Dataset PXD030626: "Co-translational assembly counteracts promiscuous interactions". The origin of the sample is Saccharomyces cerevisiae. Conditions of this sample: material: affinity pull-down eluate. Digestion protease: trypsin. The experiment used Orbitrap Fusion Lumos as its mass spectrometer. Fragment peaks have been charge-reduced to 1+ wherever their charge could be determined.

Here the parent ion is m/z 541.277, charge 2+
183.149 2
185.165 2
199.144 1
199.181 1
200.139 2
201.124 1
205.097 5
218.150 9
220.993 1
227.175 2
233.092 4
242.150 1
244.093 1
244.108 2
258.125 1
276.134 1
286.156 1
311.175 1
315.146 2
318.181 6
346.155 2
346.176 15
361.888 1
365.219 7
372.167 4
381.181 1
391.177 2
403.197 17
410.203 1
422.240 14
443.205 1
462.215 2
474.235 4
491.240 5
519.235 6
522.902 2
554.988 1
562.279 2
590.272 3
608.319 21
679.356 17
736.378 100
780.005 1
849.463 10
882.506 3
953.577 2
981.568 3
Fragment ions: 218.150 (y2), 365.219 (y3), 422.240 (y4), 608.319 (y5), 679.356 (y6), 736.378 (y7), 849.463 (y8), 233.092 (b2), 346.176 (b3), 403.197 (b4), 474.235 (b5), 200.139 (y2-H2O), 201.124 (y2-NH3), 205.097 (a2), 318.181 (a3), 242.150 (internal-LGA), 244.108 (internal-WG), 258.125 (internal-AW), 276.134 (internal-GFA), 315.146 (internal-GAW), 372.167 (internal-GAWG), 391.177 (internal-WGF), 462.215 (internal-AWGF)
Ranked matches: {"(fo)-GFLGAWGFAK": "90%"}
PTMs: formylation on the N-terminus
Theoretical neutral mass: 1080.5393 Da
Intensity explained: 84%
Bonds covered: 7 of 9
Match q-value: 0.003
Protein match: Coatomer subunit zeta (RET3, P53600)
Protein positions: 169-178
Organism: Saccharomyces cerevisiae
Residues the ladder does not order: G1-F2, A9-K10